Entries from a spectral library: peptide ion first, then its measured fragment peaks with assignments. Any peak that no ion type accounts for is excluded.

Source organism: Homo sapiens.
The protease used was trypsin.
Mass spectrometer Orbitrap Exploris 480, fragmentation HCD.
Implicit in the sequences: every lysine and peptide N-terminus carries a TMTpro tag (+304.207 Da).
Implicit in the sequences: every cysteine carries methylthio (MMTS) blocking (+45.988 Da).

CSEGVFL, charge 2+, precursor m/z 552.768
120.0809=100 (imm. F)
279.1704=8 (y2+)
305.2149=4 (cleaved tag)
426.2176=2 (a1+)
454.2115=5 (b1+)
523.2325=2 (b2-H2O+)
541.2436=7 (b2+)
642.2922=3 (a3+)
670.2852=12 (b3+)
699.3147=2 (a4+)
727.3076=37 (b4+)
798.3818=10 (a5+)
826.3749=4 (b5+)
Match confidence: probable

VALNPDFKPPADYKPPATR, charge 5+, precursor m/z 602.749
120.0810=44 (imm. F)
136.0757=23 (imm. Y)
175.1191=19 (y1+)
284.1239=5 (internal-PAD)
305.2146=82 (cleaved tag)
360.1558=10 (internal-PDF)
376.2881=13 (a1+)
381.1763=7 (internal-PPAD)
404.2831=70 (b1+)
444.2573=9 (y4+)
475.3199=100 (b2+)
524.2835=9 (y5-NH3+)
541.3086=36 (y5+)
560.4086=8 (a3+)
568.8416=12 (y7++)
588.4040=52 (b3+)
650.3856=5 (y12+++)
661.8718=6 (y9++)
695.4048=7 (internal-DFK)
702.4460=38 (b4+)
710.3994=41 (y10++)
758.9243=23 (y11++)
792.4600=15 (internal-PDFK)
888.5101=12 (b16+++)
914.5242=5 (b6+)
976.5443=7 (internal-PPADYK)
1516.8492=10 (y11+)
1517.8445=11 (y11+ 13C)
Match confidence: confident